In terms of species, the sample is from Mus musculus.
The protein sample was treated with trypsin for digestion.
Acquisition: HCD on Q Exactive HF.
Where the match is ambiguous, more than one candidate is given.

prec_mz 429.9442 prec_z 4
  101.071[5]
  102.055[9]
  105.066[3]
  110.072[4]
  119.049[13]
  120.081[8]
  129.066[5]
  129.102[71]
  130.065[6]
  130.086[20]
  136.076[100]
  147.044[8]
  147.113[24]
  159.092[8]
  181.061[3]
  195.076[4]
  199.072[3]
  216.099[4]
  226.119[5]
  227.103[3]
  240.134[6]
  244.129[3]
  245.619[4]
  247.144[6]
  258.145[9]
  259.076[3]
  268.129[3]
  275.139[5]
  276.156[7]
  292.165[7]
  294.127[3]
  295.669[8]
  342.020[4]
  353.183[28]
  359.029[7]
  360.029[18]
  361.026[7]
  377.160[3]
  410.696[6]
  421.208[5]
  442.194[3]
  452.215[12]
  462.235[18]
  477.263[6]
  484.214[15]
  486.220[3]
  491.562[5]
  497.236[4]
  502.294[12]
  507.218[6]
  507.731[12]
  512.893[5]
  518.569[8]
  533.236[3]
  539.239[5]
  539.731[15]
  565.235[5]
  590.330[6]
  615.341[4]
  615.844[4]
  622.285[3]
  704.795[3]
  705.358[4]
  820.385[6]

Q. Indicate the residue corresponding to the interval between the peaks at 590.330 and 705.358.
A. Gap of 115.028 observed, consistent with residue mass 115.027 for aspartate (D).

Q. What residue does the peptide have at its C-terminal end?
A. K, that is, lysine.

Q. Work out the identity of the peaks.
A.
- imm Y, 136.076
- y1-H2O, 129.102
- y5++, 353.183
- y1, 147.113
- y1-NH3, 130.086
- y3, 462.235
- y8-NH3++, 539.731
- y7++, 484.214
- y7-CH4SO++, 452.215
- y2-H2O, 258.145
- imm E, 102.055
- y4++, 295.669
- y12+++, 518.569
- imm W, 159.092
- b2, 292.165
- y2, 276.156
- y4, 590.330
- y6, 820.385
- y6++, 410.696
- imm Q, 101.071
- b3, 421.208
- y8-H2O++, 539.239
- b2-NH3, 275.139
- y5, 705.358
- int SQ, 216.099
- y11-NH3++, 704.795
- int DK, 244.129
- b5, 622.285
- b4++, 268.129

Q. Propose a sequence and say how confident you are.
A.
* YKENSQM[+15.9949]DDKWEK | firm